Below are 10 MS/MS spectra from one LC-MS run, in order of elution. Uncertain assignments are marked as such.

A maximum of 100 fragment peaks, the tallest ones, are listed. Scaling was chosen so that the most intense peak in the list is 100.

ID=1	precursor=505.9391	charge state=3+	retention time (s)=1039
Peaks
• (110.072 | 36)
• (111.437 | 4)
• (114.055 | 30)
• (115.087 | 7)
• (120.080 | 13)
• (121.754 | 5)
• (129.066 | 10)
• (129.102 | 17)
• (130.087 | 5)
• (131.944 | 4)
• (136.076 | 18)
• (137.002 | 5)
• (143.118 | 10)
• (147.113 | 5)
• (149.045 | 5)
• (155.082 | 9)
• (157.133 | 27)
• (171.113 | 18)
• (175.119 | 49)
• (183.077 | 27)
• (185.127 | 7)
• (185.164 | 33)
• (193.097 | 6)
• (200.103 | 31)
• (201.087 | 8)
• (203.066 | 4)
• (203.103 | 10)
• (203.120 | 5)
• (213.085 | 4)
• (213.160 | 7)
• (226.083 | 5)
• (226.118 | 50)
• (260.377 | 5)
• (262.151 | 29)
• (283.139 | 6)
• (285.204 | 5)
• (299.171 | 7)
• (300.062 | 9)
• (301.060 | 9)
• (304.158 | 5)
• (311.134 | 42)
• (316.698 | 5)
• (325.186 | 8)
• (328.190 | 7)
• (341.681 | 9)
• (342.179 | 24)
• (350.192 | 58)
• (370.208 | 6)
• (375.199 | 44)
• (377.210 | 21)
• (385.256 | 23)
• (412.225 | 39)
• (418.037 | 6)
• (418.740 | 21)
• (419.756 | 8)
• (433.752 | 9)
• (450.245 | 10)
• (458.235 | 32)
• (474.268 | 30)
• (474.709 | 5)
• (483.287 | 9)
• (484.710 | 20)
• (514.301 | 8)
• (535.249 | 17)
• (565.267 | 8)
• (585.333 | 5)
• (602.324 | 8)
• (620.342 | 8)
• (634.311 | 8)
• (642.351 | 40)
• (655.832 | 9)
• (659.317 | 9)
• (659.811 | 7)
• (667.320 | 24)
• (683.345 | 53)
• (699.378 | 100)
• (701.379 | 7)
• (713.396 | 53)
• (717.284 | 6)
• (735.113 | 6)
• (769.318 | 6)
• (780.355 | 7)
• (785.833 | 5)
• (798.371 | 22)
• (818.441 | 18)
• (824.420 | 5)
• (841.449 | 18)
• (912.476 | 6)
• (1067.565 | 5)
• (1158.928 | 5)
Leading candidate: not identified

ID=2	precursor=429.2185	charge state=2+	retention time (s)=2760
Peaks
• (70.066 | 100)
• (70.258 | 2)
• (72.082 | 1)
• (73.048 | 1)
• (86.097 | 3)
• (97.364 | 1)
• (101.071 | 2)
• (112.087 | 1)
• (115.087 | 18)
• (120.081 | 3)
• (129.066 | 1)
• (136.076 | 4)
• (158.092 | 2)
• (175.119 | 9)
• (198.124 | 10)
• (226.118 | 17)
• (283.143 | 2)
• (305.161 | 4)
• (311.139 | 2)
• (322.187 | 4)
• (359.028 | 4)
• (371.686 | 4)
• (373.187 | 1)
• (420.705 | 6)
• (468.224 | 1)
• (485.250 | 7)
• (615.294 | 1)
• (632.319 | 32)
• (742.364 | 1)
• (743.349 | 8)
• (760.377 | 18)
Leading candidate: unidentified

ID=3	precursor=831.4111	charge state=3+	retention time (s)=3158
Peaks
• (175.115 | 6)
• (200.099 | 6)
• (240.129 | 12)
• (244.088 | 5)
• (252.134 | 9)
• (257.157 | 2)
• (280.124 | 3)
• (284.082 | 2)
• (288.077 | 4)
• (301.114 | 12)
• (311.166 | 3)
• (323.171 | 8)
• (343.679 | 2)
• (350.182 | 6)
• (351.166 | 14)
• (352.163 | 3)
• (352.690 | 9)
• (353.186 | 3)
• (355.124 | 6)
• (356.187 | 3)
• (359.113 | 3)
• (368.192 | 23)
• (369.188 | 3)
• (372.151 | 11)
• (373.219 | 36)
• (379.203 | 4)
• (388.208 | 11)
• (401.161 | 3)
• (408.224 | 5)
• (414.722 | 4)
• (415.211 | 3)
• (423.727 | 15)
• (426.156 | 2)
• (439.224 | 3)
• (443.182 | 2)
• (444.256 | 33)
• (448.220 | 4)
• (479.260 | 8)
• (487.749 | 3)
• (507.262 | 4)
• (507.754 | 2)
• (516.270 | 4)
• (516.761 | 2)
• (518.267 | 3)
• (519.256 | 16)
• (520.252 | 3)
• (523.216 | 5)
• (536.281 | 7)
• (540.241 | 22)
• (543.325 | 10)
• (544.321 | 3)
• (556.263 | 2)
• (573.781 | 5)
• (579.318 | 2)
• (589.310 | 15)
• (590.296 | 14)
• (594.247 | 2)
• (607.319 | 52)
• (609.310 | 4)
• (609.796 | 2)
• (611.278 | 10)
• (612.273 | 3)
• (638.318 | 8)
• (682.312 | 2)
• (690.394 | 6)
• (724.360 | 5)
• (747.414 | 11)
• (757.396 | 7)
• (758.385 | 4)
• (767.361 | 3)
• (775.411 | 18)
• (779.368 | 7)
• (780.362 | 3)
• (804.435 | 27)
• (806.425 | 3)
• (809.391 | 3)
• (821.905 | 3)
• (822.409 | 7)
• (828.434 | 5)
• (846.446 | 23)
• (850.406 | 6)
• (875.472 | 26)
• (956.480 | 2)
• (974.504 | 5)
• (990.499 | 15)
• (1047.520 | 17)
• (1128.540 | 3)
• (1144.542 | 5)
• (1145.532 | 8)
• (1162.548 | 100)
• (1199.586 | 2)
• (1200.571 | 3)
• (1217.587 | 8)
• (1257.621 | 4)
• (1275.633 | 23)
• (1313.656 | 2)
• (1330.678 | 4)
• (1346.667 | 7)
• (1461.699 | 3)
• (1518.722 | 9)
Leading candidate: none found

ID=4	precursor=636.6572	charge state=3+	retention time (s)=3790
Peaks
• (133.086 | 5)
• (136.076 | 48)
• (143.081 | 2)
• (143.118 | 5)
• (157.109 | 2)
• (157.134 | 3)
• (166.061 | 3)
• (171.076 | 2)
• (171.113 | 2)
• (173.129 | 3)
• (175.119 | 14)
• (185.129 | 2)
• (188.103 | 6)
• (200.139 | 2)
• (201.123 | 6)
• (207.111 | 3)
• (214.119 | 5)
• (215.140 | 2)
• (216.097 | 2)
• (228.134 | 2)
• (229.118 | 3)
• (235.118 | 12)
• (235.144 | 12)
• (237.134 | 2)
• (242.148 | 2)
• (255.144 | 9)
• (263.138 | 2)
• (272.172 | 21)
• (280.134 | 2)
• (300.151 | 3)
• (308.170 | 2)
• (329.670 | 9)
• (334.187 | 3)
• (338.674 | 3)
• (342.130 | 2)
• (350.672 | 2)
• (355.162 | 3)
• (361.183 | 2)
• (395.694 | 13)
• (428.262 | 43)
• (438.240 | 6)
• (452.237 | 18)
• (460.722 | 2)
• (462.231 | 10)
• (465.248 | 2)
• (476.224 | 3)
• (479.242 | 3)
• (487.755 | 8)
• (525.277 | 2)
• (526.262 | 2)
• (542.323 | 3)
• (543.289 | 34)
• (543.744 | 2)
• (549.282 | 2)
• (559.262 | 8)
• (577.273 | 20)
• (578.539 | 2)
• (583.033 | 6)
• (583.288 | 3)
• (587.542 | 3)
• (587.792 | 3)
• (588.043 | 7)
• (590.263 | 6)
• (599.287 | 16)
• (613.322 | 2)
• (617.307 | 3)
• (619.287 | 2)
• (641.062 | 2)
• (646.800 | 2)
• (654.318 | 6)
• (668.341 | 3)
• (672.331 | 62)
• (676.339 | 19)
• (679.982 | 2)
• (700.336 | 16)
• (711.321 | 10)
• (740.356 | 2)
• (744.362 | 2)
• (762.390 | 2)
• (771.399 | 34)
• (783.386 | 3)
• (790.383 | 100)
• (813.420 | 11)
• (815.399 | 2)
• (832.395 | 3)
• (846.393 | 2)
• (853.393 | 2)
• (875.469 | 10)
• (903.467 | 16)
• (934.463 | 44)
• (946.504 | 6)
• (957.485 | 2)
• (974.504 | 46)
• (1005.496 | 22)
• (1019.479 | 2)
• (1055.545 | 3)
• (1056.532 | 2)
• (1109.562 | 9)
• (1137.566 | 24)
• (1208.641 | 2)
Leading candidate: not identified

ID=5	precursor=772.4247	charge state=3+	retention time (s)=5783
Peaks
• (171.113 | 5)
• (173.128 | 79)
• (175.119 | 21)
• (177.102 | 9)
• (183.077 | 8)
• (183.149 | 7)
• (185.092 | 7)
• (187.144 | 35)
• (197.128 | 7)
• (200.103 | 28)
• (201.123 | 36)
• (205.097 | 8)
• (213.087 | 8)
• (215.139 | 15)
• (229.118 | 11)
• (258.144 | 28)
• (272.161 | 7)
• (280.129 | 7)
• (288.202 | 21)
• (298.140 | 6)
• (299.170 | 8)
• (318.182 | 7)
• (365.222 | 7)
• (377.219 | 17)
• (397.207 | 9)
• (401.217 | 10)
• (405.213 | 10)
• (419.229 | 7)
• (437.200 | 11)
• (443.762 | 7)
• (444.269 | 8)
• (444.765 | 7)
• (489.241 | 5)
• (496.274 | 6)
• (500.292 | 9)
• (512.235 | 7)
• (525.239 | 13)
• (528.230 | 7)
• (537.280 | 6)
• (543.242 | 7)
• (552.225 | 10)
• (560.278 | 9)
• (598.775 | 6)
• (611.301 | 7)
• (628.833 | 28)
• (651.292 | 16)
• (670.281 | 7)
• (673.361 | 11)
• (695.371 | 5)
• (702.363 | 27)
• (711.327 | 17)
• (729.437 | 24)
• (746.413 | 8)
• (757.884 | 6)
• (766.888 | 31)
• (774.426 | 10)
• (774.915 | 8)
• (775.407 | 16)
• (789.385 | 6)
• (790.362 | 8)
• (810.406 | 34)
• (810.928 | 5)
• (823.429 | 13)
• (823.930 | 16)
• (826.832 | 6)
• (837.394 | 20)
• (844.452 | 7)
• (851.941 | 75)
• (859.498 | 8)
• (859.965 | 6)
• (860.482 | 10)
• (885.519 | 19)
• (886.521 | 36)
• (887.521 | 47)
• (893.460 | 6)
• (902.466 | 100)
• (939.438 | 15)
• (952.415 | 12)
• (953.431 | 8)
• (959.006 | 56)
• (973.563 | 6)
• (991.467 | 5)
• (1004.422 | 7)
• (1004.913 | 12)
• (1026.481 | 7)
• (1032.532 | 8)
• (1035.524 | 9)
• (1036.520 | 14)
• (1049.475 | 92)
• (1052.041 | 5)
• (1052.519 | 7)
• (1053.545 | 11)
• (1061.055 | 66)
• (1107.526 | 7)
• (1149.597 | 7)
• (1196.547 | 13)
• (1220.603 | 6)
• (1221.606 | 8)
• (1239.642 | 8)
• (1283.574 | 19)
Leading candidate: no peptide assigned

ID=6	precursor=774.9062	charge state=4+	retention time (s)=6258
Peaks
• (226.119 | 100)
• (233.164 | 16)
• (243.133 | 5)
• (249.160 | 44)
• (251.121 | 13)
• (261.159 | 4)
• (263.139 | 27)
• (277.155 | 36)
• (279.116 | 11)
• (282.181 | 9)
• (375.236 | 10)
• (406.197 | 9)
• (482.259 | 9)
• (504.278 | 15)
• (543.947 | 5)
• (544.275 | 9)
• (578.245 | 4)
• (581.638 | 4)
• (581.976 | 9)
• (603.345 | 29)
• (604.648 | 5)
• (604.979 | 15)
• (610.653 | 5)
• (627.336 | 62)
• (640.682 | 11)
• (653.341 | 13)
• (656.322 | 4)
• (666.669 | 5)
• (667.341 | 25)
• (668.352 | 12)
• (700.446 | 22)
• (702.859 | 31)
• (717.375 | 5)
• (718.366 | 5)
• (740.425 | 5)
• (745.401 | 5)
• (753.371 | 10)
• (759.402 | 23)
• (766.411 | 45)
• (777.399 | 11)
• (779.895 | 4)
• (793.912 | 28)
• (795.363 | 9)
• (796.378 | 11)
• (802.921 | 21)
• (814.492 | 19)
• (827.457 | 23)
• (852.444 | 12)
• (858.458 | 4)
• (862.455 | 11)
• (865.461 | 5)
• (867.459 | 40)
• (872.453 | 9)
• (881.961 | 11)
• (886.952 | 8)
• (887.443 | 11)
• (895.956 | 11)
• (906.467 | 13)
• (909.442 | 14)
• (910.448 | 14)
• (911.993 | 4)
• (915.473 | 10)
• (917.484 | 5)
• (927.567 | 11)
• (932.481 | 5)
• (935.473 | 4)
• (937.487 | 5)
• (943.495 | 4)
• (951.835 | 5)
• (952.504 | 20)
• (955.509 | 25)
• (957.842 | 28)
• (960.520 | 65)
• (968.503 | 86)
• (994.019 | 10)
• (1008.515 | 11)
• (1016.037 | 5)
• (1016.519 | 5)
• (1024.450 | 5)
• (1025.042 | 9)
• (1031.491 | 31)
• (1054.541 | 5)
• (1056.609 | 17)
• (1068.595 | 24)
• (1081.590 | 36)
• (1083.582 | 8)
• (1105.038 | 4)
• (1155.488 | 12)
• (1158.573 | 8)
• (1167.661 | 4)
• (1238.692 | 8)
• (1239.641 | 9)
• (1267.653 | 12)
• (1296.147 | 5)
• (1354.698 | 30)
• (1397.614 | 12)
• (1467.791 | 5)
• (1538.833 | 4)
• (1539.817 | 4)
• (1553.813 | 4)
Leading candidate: not identified
Seems to contain ions of: YLEPVGLDAEAVIQSIPAHFR [z=3] - b2 277.16, b3 406.20, y5 627.34, y6 740.43, y7 827.46, y8 955.51, y9 1068.60, b11 1158.57, y10 1167.66, y11 1238.69, y14 1553.81

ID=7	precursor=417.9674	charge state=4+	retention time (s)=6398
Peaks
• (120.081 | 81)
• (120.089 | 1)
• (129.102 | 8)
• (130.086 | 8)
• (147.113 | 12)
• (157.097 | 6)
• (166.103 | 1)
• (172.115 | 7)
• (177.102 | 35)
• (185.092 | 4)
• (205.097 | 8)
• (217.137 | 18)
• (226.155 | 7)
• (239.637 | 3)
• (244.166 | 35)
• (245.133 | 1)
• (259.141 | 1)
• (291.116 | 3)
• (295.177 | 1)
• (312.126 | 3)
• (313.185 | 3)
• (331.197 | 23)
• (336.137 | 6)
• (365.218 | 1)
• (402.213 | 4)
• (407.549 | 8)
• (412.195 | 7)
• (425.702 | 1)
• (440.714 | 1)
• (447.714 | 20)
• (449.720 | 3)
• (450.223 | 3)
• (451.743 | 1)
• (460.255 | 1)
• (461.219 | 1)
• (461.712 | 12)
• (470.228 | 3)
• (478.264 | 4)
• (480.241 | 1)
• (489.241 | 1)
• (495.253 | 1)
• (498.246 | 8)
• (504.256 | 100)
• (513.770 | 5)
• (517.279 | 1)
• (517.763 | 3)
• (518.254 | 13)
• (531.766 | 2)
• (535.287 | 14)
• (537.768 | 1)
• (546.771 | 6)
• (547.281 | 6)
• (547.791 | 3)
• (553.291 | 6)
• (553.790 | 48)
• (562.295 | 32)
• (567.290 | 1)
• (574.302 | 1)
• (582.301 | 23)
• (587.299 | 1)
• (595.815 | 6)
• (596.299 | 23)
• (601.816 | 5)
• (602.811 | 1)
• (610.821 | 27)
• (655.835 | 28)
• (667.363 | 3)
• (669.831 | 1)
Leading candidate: unidentified

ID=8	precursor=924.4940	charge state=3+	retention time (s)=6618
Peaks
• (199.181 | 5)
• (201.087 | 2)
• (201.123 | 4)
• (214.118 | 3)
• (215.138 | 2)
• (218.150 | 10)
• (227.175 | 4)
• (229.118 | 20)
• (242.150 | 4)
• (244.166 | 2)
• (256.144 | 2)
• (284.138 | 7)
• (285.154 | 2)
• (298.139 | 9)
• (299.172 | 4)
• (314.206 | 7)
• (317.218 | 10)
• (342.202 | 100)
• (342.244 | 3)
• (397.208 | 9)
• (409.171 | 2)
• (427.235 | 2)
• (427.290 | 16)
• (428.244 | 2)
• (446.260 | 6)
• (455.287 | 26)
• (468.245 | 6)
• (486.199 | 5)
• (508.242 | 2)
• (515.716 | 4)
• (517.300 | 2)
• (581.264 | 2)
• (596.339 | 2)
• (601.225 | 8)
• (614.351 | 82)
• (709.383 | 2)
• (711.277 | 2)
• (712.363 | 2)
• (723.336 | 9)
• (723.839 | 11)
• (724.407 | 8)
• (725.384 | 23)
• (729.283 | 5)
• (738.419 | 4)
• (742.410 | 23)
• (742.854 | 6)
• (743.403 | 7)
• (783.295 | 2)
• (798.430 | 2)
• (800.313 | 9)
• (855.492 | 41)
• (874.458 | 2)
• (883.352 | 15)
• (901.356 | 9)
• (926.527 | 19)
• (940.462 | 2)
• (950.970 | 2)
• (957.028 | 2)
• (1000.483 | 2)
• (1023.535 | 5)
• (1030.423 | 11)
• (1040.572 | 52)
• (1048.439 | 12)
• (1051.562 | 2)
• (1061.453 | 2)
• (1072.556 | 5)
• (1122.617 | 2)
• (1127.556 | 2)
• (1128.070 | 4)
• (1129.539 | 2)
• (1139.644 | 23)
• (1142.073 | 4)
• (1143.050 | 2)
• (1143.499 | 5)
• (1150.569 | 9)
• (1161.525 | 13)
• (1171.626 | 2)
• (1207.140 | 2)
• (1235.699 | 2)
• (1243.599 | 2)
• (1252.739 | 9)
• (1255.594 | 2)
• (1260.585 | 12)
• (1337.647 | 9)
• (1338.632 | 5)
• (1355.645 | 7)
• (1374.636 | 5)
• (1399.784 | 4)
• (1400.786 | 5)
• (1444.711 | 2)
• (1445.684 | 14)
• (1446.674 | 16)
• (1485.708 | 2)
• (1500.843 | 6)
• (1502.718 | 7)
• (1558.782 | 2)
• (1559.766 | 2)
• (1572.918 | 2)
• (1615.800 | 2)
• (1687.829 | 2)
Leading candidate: no peptide assigned

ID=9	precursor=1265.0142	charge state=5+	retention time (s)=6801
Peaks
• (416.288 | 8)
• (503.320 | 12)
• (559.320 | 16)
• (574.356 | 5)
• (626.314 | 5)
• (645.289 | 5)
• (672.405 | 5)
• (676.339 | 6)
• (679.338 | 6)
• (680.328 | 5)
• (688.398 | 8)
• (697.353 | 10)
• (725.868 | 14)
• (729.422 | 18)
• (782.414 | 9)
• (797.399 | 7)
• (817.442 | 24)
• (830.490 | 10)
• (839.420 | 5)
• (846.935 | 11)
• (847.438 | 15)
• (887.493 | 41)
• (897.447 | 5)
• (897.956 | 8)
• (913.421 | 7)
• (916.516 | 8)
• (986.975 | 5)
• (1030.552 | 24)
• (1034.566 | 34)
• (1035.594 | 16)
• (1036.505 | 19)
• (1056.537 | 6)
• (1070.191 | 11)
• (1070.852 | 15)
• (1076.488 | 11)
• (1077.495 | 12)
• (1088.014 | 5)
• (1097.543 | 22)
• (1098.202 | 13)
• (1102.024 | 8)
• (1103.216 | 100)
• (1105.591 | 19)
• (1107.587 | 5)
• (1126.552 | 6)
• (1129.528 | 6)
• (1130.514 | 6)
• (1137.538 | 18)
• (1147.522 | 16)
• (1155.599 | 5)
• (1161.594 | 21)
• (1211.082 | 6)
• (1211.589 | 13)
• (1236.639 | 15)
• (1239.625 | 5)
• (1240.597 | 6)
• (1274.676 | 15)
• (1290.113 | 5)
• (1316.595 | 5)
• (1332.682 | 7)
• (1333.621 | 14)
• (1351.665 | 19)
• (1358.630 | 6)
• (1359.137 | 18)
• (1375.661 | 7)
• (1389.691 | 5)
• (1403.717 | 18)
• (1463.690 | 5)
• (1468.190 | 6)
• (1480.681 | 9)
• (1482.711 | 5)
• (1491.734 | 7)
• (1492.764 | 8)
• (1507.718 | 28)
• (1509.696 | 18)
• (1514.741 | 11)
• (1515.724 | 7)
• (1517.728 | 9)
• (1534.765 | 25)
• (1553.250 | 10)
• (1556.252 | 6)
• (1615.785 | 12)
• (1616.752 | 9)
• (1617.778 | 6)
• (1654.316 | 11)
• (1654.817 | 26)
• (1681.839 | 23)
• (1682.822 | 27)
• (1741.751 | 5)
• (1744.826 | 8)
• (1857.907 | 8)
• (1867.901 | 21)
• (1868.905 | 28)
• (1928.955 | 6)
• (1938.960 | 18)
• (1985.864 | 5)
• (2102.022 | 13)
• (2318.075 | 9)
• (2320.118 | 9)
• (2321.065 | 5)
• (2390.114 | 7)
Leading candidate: unidentified

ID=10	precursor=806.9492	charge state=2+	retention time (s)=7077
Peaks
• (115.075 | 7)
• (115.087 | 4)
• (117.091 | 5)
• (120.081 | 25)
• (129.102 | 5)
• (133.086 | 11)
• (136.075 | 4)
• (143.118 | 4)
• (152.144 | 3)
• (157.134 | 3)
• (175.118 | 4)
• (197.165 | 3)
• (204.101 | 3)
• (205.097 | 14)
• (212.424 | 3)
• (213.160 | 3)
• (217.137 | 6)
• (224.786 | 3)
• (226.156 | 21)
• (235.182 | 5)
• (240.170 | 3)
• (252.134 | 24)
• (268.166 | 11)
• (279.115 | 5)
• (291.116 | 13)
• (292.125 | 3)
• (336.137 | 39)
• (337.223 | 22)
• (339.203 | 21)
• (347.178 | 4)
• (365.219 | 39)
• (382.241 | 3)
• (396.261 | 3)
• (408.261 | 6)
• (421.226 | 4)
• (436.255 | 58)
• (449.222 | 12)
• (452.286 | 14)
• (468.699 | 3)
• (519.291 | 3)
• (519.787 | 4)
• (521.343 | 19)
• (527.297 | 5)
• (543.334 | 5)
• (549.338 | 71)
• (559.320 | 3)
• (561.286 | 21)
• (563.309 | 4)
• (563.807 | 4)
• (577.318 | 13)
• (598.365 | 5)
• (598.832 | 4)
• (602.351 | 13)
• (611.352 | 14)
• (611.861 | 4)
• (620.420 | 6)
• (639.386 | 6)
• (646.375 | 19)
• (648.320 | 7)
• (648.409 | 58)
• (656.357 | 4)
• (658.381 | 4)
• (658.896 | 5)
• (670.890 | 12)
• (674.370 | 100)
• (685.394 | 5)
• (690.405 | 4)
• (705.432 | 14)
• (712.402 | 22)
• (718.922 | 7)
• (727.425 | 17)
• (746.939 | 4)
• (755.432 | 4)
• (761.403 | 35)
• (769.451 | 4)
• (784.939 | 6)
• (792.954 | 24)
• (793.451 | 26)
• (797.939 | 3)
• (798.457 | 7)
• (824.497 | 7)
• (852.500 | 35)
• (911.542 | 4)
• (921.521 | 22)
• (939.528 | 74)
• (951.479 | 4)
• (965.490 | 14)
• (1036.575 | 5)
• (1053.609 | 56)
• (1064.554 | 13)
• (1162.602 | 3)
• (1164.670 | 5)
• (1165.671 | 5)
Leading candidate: unknown

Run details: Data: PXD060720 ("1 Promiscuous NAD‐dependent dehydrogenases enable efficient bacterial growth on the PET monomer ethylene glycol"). Sample organism: Paracoccus denitrificans SD1. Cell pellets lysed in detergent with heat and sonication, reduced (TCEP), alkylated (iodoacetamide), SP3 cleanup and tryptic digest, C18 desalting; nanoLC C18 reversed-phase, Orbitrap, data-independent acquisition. Conditions of this sample: material: cells. Protease: trypsin. The spectra come from Orbitrap Exploris 480, and fragmentation was by HCD.